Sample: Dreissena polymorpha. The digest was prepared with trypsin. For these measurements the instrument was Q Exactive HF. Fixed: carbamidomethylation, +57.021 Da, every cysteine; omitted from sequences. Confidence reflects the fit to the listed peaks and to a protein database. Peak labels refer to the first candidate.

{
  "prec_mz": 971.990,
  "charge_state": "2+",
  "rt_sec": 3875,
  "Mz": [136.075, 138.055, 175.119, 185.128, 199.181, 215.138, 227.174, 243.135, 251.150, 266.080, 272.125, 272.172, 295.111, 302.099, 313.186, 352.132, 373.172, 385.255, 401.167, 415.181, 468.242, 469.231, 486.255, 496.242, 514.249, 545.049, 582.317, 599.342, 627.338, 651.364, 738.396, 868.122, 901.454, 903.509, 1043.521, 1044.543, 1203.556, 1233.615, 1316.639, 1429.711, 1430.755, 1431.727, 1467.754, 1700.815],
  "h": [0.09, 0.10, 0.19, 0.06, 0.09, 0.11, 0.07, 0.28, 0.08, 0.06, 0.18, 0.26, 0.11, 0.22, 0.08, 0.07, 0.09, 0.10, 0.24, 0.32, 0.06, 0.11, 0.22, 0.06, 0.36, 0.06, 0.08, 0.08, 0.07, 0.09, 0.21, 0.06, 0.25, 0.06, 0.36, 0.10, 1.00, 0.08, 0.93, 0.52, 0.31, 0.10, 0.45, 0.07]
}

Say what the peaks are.
175.119 is y1 +R; 272.172 is y2 +P; 385.255 is y3 +L; 651.364 is y5 +HE; 738.396 is y6 +S; 901.454 is y7 +Y; 1043.521 is y9 +AA; 1203.556 is y10 +C; 1316.639 is y11 +I; 1429.711 is y12 +I; 1700.815 is y15 +GDV; 243.135 is b2 +IE; 415.181 is b4 +GD; 514.249 is b5 +V; 627.338 is b6 +I; 496.242 is b5-18; 215.138 is a2; 486.255 is a5; 599.342 is a6; 199.181 is internal II-28; 227.174 is internal II; 272.125 is internal GDV; 302.099 is internal EGD; 401.167 is internal EGDV; 136.075 is immonium Y

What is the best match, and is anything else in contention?
IEGDVIICAAYSHELPR
Confidence in the match: near certain
Lower-ranked matches: none found

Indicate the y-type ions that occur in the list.
y1, y2, y3, y5, y6, y7, y9, y10, y11, y12 and y15.

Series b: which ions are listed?
b2, b4, b5 and b6.

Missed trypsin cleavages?
No missed cleavages.